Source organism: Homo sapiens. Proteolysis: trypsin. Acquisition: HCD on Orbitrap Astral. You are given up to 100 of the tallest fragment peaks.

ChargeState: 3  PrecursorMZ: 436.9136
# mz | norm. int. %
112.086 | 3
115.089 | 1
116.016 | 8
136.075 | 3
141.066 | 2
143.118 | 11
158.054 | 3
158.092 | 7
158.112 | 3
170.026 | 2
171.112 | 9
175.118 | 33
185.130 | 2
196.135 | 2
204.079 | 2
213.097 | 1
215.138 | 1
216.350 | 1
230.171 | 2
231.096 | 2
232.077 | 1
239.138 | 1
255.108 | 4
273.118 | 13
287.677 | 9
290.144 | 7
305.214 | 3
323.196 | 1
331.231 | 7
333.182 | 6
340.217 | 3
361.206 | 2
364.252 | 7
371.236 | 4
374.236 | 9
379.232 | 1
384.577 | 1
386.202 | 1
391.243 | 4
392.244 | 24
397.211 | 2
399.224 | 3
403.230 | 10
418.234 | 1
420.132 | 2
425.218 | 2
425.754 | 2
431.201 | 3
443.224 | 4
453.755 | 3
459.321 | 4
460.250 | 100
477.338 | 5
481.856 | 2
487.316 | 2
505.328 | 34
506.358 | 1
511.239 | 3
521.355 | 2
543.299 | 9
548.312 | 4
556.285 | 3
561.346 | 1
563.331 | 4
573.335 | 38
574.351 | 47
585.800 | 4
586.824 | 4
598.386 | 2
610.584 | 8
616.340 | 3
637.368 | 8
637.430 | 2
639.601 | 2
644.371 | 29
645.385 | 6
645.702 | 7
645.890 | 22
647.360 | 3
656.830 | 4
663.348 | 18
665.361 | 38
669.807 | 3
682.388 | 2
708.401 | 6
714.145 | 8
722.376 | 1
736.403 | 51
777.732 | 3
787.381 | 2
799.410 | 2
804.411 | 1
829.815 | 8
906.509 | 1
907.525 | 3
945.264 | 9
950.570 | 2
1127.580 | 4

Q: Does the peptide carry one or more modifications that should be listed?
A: Yes, it has a TMTpro tag on the N-terminus and carbamidomethylation on C3.

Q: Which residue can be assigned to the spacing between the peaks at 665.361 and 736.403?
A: Difference 71.042, in line with alanine (A) (residue mass 71.037).

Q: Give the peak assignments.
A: 175.118 = y1+ +R; 290.144 = y2+ +D; 403.230 = y3+ +I; 460.250 = y4+ +G; 573.335 = y5+ +L; 644.371 = y6+ +A; 804.411 = y7+ +C(+57.02); 392.244 = b1+ +(+304.21)-S; 505.328 = b2+ +L; 665.361 = b3+ +C(+57.02); 736.403 = b4+ +A; 906.509 = b6+ +LG; 158.092 = y1-NH3+; 273.118 = y2-NH3+; 386.202 = y3-NH3+; 443.224 = y4-NH3+; 787.381 = y7-NH3+; 487.316 = b2-H2O+; 647.360 = b3-H2O+; 364.252 = a1+; 477.338 = a2+; 637.368 = a3+; 708.401 = a4+; 143.118 = int(LG-CO); 171.112 = int(LG); 399.224 = int(LGID); 112.086 = immonium R-NH3; 305.214 = intact tag

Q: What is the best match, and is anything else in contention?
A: (+304.21)-SLC(+57.02)ALGIDR (0.99)

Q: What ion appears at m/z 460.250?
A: For m/z 460.250, the assignment is y4+: the last 4 residues (GIDR), charge 1+.

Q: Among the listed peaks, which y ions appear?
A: y1, y2, y3, y4, y5, y6 and y7.

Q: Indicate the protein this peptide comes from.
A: G-protein coupled receptor 37-like 1 (GPR37L1, O60883), residues 220 to 228.

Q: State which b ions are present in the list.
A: b1, b2, b3, b4 and b6.